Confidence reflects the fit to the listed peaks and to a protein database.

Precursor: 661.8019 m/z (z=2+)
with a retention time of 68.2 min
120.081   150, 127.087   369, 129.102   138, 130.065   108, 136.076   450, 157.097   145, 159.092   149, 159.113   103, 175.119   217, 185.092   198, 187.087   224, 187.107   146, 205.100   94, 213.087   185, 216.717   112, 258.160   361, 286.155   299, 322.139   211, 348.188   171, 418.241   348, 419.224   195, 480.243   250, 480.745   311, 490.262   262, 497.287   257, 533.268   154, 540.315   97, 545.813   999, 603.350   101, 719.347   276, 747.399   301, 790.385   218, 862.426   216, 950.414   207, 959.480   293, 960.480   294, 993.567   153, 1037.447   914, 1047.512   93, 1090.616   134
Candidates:
  VWSC[Carbamidomethyl]AWDGSVR (99%)
Mods: carbamidomethylation on C4
Residues whose order the peaks leave open: V1-W2, G8-V10
What each peak is:
- y1+, 175.119
- y4+, 418.241
- y5+, 533.268
- y6+, 719.347
- y7+, 790.385
- y8+, 950.414
- y9+, 1037.447
- b2+, 286.155
- a2+, 258.160
- imm W, 159.092

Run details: This one is from Phaffia rhodozyma. Sample conditions: strain: CBS 6938; material: cells; time: 12 h culture; extract: K-ε-GG ubiquitin remnant peptide enrichment. Digest: trypsin. Run on Q Exactive HF-X, fragmented with HCD.